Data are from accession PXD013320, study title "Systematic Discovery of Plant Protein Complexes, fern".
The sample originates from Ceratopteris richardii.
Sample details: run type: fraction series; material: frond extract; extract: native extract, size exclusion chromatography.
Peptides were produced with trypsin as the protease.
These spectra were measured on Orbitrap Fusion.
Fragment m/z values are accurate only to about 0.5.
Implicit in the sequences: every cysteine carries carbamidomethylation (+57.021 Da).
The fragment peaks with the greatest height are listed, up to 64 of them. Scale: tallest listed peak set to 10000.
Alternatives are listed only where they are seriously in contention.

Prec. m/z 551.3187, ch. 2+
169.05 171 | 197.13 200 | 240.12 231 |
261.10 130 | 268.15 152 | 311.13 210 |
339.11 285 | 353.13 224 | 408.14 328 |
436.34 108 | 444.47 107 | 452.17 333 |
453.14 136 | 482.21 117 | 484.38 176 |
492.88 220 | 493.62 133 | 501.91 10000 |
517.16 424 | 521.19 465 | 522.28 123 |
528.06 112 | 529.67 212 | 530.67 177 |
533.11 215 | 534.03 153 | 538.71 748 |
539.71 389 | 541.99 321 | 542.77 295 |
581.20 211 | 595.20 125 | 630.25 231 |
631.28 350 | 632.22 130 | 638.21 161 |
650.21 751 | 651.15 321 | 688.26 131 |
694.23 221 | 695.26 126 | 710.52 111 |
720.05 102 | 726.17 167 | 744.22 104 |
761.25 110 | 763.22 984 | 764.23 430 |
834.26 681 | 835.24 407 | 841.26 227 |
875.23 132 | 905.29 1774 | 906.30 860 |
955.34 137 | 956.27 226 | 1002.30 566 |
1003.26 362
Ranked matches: {"VPAALELFNK": "almost certain"}
Theoretical neutral mass: 1100.6230 Da | Share of listed intensity explained: 75% | Protein match: Malonyl-CoA:ACP transacylase (MAT) domain-containing protein (KP509_09G033400, A0A8T2U0B1) | Measured neutral mass: 1100.623 Da
Labelled peaks: 501.91 y9(2+) | 905.29 y8 | 763.22 y6 | 906.30 y8+i | 650.21 y5 | 834.26 y7 | 1002.30 y9 | 521.19 y4 | 764.23 y6+i | 835.24 y7+i | 1003.26 y9+i | 452.17 b5 | 408.14 y3 | 651.15 y5+i | 339.11 b4 | 240.12 a3 | 841.26 b8 | 694.23 b7 | 581.20 b6 | 311.13 a4 | 197.13 b2 | 453.14 b5+i | 695.26 b7+i | 522.28 y4+i